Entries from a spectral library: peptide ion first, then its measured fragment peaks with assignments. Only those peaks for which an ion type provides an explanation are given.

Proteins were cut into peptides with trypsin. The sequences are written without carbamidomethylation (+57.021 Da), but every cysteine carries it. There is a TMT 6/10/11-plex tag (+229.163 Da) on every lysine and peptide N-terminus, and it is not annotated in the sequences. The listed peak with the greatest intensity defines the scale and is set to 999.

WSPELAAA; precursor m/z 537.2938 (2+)
• 729.375=999 <b4>
• 503.279=335 <b2>
• 161.090=253 <y2>
• 701.378=235 <a4>
• 842.459=229 <b5>
• 230.170=201 <intact tag>
• 814.463=110 <a5>
• 416.247=92 <b1>
• 227.103=83 <internal PE>
• 388.252=75 <a1>
• 913.496=74 <b6>
• 143.079=73 <y2-H2O>
• 475.287=62 <a2>
• 485.270=50 <b2-H2O>
• 582.319=23 <b3-H2O>
• 600.339=20 <b3>
• 199.107=19 <internal PE-CO>
Posterior probability: 98%